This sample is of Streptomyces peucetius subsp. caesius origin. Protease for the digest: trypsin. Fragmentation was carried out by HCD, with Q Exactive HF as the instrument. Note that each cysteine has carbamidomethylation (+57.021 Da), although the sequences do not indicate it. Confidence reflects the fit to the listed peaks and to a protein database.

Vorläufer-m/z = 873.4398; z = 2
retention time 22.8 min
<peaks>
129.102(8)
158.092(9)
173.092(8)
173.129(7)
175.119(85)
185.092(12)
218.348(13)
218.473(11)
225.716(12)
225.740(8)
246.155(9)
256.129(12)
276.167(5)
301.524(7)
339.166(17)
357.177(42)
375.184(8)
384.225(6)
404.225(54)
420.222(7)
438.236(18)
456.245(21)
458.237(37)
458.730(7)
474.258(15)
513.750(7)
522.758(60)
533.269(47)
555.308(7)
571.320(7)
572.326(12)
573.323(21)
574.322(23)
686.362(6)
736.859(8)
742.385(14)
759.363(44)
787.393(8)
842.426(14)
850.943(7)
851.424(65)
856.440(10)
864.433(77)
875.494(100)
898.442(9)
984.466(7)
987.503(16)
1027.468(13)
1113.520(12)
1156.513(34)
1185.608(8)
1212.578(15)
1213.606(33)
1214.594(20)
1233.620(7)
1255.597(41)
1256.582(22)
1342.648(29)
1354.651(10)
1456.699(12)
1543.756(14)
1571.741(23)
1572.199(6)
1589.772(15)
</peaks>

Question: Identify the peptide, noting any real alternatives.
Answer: ATTTVVEERPEEGTAR (near certain, 99%)

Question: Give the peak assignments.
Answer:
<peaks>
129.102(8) ?
158.092(9) y(1)-NH3
173.092(8) b(2)
173.129(7) ?
175.119(85) y(1)
185.092(12) ?
218.348(13) ?
218.473(11) ?
225.716(12) ?
225.740(8) ?
246.155(9) y(2)
256.129(12) b(3)-H2O
276.167(5) ?
301.524(7) ?
339.166(17) ?
357.177(42) b(4)-H2O
375.184(8) b(4)
384.225(6) ?
404.225(54) y(4)
420.222(7) ?
438.236(18) ?
456.245(21) b(5)-H2O
458.237(37) y(8)++
458.730(7) ?
474.258(15) b(5)
513.750(7) y(9)-H2O++
522.758(60) y(9)++
533.269(47) y(5)
555.308(7) b(6)-H2O
571.320(7) ?
572.326(12) ?
573.323(21) b(6)
574.322(23) ?
686.362(6) ?
736.859(8) ?
742.385(14) ?
759.363(44) y(7)
787.393(8) y(14)++
842.426(14) ?
850.943(7) ?
851.424(65) ?
856.440(10) ?
864.433(77) prec-H2O++
875.494(100) ?
898.442(9) y(8)-NH3
984.466(7) ?
987.503(16) b(9)
1027.468(13) y(9)-NH3
1113.520(12) ?
1156.513(34) y(10)-NH3
1185.608(8) a(11)
1212.578(15) ?
1213.606(33) b(11)
1214.594(20) ?
1233.620(7) ?
1255.597(41) y(11)-NH3
1256.582(22) ?
1342.648(29) b(12)
1354.651(10) y(12)-NH3
1456.699(12) ?
1543.756(14) a(15)
1571.741(23) b(15)
1572.199(6) ?
1589.772(15) ?
</peaks>

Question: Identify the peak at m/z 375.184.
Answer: That peak, m/z 375.184, is b(4): the first 4 residues (ATTT), charge 1+.